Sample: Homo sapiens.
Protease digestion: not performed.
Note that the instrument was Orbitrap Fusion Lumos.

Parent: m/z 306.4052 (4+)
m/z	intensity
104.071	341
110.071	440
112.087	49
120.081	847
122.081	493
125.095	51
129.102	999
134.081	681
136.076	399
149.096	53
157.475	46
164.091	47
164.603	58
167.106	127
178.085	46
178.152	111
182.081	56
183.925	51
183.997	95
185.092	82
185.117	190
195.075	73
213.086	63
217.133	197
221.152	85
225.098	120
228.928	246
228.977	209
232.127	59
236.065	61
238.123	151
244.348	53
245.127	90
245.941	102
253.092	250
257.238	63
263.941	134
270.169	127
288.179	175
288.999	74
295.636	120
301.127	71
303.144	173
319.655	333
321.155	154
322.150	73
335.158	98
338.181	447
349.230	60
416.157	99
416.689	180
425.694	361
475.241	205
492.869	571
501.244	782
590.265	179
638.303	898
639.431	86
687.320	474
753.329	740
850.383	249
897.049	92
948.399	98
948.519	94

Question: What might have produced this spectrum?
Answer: PFKPDHYRY (very strong, 99%)

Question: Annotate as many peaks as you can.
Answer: {"y(1)": 182.081, "y(2)": 338.181, "y(3)": 501.244, "y(4)": 638.303, "y(4)^2": 319.655, "y(5)": 753.329, "y(6)": 850.383, "y(6)^2": 425.694, "b(2)": 245.127, "y(2)-17": 321.155, "y(6)-18^2": 416.689, "a(2)": 217.133, "int. PD-28": 185.092, "int. PD": 213.086, "int. DH-28": 225.098, "int. DH": 253.092, "int. HY": 301.127, "int. DHY": 416.157, "H immonium": 110.071, "R-17 immonium": 112.087, "F immonium": 120.081, "Y immonium": 136.076}

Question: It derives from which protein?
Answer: Adenosylhomocysteinase (AHCY, P23526), residues 424 to 432.

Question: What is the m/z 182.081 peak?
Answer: What appears at m/z 182.081 is y(1), namely the last residue (Y), charge 1+.